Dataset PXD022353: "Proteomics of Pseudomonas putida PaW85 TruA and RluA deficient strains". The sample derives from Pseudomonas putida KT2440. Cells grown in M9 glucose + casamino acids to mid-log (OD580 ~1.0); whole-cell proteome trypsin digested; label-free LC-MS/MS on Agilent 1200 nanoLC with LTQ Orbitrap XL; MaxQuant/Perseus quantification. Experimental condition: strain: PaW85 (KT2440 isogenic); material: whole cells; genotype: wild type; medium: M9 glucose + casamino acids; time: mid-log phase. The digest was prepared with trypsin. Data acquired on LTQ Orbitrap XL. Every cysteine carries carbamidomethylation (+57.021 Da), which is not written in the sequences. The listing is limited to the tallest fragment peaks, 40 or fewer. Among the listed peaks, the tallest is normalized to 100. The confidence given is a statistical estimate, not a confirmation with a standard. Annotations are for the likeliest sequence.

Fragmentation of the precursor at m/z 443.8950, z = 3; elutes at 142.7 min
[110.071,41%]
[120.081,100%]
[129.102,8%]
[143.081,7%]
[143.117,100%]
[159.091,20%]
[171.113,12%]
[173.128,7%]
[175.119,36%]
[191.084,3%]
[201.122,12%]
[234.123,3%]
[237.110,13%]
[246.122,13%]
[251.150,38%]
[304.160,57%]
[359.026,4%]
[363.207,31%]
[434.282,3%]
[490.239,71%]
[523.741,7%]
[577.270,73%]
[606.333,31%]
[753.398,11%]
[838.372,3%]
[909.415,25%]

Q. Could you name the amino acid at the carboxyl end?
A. R, that is, arginine.

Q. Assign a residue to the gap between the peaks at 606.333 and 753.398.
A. The residue mass of phenylalanine (F) is 147.068, which matches the gap of 147.065.

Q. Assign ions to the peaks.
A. y1 +R = 175.119; y2 +E = 304.160; y3 +W = 490.239; y4 +S = 577.270; y7 +GGF = 838.372; y8 +A = 909.415; y9^2 +H = 523.741; b2 +GL = 171.113; b7 = 606.333; b8 +F = 753.398; y3-17^2 = 237.110; a2 = 143.117; int(LH) = 251.150; Imm-H = 110.071; Imm-F = 120.081; Imm-W = 159.091

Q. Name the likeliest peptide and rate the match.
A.
* GLLHAGGFSWER: 99%

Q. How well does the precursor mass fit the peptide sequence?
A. m/z (calc) = 443.8948; error = +0.5 ppm.

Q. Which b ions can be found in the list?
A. b2, b7 and b8.

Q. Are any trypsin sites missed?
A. Zero missed sites.

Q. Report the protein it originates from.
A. Glycosyl transferase WbpY (wbpY, Q88LX6), residues 354 to 365.